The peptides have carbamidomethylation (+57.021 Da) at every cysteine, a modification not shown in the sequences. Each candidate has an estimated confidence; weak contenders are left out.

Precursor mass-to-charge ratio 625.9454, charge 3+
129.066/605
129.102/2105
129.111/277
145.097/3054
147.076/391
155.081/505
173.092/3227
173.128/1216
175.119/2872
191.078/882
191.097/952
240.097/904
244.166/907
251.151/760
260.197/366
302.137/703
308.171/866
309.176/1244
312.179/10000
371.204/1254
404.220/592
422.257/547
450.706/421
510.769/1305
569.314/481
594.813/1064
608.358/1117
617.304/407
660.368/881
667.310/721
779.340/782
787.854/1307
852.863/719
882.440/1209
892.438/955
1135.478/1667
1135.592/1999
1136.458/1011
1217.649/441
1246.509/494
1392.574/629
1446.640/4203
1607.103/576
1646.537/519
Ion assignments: 129.066 = int. GA | 145.097 = a_2 | 155.081 = b_2-H2O | 173.092 = b_2 | 175.119 = y_1 | 302.137 = b_3 | 312.179 = y_2 | 779.340 = y_14-NH3²⁺ | 787.854 = y_14²⁺ | 1446.640 = y_13
Sequence: TAEQGGGAAEYREEDHR
Confidence: 0.90
Monoisotopic mass: 1874.8143 Da
Error: +0.0 ppm
Protein: Acetyl-coenzyme A synthetase (acsA1, A0ABY3YVV4)
Location: 580-596
Species: Streptomyces rimosus
Stretches of unproven order: T1-A2, G5-D15

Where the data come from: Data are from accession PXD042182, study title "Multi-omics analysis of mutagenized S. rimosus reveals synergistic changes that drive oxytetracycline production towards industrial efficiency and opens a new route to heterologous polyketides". The origin of the sample is Streptomyces rimosus subsp. rimosus. Sample details: material: cells. Proteolysis was carried out with trypsin. The experiment used Q Exactive HF as its mass spectrometer. Fragment m/z values are singly charged equivalents where a charge could be assigned, and as recorded otherwise.